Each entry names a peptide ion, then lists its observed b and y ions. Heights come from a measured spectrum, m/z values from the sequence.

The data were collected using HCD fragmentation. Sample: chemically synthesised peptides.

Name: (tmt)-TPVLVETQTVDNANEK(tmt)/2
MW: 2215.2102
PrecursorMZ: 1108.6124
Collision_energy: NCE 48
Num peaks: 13
331.218 100 b1
376.276 37 y1
428.271 5 b2
505.318 12 y2
527.339 47 b3
619.361 11 y3
640.423 29 b4
690.398 6 y4
739.492 8 b5
804.441 6 y5
868.534 5 b6
919.468 2 y6
969.582 1 b7

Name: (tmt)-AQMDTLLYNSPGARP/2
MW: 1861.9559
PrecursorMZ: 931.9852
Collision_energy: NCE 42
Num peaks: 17
116.071 8 y1
272.172 10 y2
301.207 92 b1
400.230 7 y4
429.266 77 b2
497.283 48 y5
560.306 21 b3
584.315 22 y6
675.333 100 b4
698.358 14 y7
776.381 81 b5
889.465 69 b6
1002.549 40 b7
1087.589 17 y10
1188.637 51 y11
1303.664 10 y12
1434.705 11 y13

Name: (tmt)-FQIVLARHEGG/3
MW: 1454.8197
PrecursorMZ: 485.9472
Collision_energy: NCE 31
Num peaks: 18
133.061 3 y2
262.103 2 y3
313.654 4 y6^2
370.196 19 y7^2
399.162 6 y4
419.730 15 y8^2
476.272 2 y9^2
505.297 100 b2
529.340 20 b7^2
555.263 10 y5
597.869 25 b8^2
618.381 97 b3
626.300 53 y6
662.390 3 b9^2
717.450 31 b4
739.385 71 y7
830.534 2 b5
838.453 25 y8

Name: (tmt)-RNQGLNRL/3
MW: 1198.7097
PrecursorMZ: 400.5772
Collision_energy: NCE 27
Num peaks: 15
132.102 11 y1
193.639 14 b1^2
250.661 32 b2^2
258.169 7 y4^2
288.203 6 y2
314.690 14 b3^2
343.201 17 b4^2
399.743 39 b5^2
402.246 100 y3
456.764 44 b6^2
500.314 33 b2
515.330 37 y4
572.352 65 y5
700.410 12 y6
814.453 7 y7

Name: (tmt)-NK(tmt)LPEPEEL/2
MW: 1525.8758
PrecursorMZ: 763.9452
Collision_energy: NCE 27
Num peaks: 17
261.145 2 y2
344.213 5 b1
390.187 2 y3
456.308 2 b4^2
487.240 46 y4
520.829 100 b5^2
569.355 9 b6^2
616.282 1 y5
633.877 49 b7^2
698.398 94 b8^2
701.471 9 b2
713.335 26 y6
814.555 36 b3
826.419 5 y7
911.608 1 b4
1040.651 26 b5
1183.677 2 y8

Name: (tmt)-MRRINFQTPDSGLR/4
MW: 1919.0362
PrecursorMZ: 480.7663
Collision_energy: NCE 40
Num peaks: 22
175.119 47 y1
288.203 8 y2
300.852 12 b5^3
322.672 12 y6^2
337.210 6 b3^2
345.224 15 y3
349.874 3 b6^3
361.211 2 b1
392.560 27 b7^3
393.752 3 b4^2
426.243 3 b8^3
432.257 100 y4
450.774 12 b5^2
496.936 2 b10^3
517.312 3 b2
524.308 37 b6^2
547.283 43 y5
588.337 20 b7^2
638.861 2 b8^2
644.336 43 y6
744.901 4 b10^2
745.384 5 y7

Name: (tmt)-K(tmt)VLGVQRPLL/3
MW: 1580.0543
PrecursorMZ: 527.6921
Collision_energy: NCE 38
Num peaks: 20
245.186 10 y2
294.218 68 b1^2
342.239 31 y3
343.752 80 b2^2
400.294 60 b3^2
428.805 63 b4^2
478.339 100 b5^2
498.340 4 y4
542.368 46 b6^2
587.428 4 b1
620.419 8 b7^2
626.398 7 y5
686.497 1 b2
725.467 5 y6
782.488 29 y7
856.602 1 b4
895.572 19 y8
955.670 3 b5
994.641 15 y9
1083.729 1 b6

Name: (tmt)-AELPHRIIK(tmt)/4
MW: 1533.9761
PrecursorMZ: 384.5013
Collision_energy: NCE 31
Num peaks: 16
299.206 3 y5^3
301.207 18 b1
311.854 3 b6^3
331.557 24 y6^3
376.276 14 y1
379.776 11 y4^2
430.250 83 b2
448.306 58 y5^2
467.277 4 b6^2
489.360 5 y2
496.832 100 y6^2
523.819 1 b7^2
543.334 18 b3
553.374 2 y7^2
602.444 5 y3
617.895 1 y8^2

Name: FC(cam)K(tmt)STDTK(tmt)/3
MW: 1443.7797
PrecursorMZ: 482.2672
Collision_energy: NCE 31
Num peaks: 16
239.165 2 y2^2
296.679 1 y3^2
308.106 25 b2
333.186 39 b3^2
376.276 38 y1
376.702 7 b4^2
427.226 3 b5^2
477.323 74 y2
484.739 3 b6^2
569.348 99 y6^2
592.350 100 y3
649.363 44 y7^2
665.364 8 b3
693.398 34 y4
752.396 3 b4
780.430 34 y5

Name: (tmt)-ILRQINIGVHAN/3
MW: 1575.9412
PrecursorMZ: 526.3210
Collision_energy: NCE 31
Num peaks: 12
133.061 2 y1
204.098 3 y2
306.723 2 b3^2
341.157 7 y3
343.254 1 b1
484.316 4 b6^2
540.858 2 b7^2
569.369 37 b8^2
618.903 100 b9^2
687.433 9 b10^2
1137.731 2 b8
1236.799 1 b9

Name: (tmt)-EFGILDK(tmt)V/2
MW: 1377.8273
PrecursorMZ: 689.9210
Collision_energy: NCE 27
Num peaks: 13
359.213 38 b1
475.344 100 y2
506.281 17 b2
563.303 7 b3
590.371 12 y3
631.381 26 b7^2
676.387 22 b4
703.455 20 y4
789.471 10 b5
816.539 6 y5
873.561 13 y6
904.498 58 b6
1020.629 20 y7

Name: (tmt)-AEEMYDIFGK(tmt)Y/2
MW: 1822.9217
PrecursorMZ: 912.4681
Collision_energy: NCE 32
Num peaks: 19
301.207 40 b1
430.250 55 b2
539.339 21 y2
559.292 76 b3
596.361 64 y3
690.333 43 b4
743.429 57 y4
821.931 13 b10^2
853.396 22 b5
856.513 68 y5
968.423 100 b6
971.540 23 y6
1081.507 26 b7
1134.603 16 y7
1228.576 10 b8
1265.644 9 y8
1285.597 5 b9
1394.686 5 y9
1523.729 2 y10

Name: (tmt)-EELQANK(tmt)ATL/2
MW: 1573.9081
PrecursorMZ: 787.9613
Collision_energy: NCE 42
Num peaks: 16
132.102 1 y1
359.213 57 b1
488.255 100 b2
601.339 49 b3
636.372 28 b7^2
661.445 20 y4
671.890 17 b8^2
722.414 6 b9^2
729.398 68 b4
775.488 18 y5
800.435 29 b5
846.525 19 y6
914.478 28 b6
974.583 12 y7
1087.667 9 y8
1216.710 6 y9